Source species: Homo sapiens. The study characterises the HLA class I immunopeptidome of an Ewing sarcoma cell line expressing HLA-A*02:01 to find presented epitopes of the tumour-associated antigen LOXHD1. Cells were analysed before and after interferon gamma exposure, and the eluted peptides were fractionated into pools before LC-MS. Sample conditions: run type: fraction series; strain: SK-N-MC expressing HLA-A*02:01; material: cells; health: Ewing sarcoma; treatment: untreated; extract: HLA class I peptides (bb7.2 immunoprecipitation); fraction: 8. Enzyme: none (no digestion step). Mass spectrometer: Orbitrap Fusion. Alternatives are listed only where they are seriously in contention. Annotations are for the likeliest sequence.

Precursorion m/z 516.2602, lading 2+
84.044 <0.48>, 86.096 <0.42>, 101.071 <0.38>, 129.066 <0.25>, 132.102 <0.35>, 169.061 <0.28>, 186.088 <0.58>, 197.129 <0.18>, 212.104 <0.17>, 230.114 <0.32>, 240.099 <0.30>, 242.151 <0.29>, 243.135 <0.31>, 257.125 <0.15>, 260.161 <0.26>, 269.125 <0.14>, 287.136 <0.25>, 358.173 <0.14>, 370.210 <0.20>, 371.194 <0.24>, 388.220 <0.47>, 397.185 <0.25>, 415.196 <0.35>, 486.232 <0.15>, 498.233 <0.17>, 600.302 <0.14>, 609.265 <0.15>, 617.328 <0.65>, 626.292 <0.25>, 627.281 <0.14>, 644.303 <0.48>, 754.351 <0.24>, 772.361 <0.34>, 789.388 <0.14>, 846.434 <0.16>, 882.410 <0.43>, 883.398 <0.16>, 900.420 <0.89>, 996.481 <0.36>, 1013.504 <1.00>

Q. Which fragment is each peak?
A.
m/z 132.102: y1+ +I
m/z 260.161: y2+ +Q
m/z 388.220: y3+ +Q
m/z 617.328: y5+ +TQ
m/z 846.434: y7+ +TQ
m/z 186.088: b2+ +GQ
m/z 287.136: b3+ +T
m/z 415.196: b4+ +Q
m/z 644.303: b6+ +TQ
m/z 772.361: b7+ +Q
m/z 900.420: b8+ +Q
m/z 242.151: y2-H2O+
m/z 243.135: y2-NH3+
m/z 370.210: y3-H2O+
m/z 371.194: y3-NH3+
m/z 600.302: y5-NH3+
m/z 169.061: b2-NH3+
m/z 269.125: b3-H2O+
m/z 397.185: b4-H2O+
m/z 498.233: b5-H2O+
m/z 626.292: b6-H2O+
m/z 627.281: b6-NH3+
m/z 754.351: b7-H2O+
m/z 882.410: b8-H2O+
m/z 883.398: b8-NH3+
m/z 212.104: internal QT-H2O
m/z 230.114: internal QT
m/z 257.125: internal QQ
m/z 358.173: internal QTQ
m/z 486.232: internal QTQQ
m/z 84.044: Q-NH3 immonium
m/z 86.096: L/I immonium
m/z 101.071: Q immonium

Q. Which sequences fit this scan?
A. GQTQTQQQI
Match confidence: very high, 99%

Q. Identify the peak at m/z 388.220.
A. What appears at m/z 388.220 is y3+, namely the last 3 residues (QQI), charge 1+.

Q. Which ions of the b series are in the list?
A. b2, b3, b4, b6, b7 and b8.